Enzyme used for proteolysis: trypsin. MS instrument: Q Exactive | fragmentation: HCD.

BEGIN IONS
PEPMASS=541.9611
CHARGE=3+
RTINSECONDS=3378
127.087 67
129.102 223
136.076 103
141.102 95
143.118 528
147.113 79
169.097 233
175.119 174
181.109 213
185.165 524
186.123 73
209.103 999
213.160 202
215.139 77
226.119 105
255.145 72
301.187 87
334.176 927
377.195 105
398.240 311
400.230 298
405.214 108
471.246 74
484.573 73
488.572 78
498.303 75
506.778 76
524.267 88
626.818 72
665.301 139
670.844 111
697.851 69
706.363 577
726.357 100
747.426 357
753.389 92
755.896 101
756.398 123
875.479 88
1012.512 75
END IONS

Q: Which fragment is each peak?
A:
ion	m/z
y(1)	175.119
y(3)	400.230
y(6)	747.426
y(7)	875.479
y(8)++	506.778
y(11)++	670.844
y(12)++	706.363
y(12)+++	471.246
y(13)++	755.896
b(2)	213.160
y(10)-NH3++	626.818
y(12)-NH3++	697.851
a(2)	185.165
y(13)++ isotope	756.398

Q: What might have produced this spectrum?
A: LVAAQEHQPLHPQR
Assignment confidence: 99%
Could also be: none found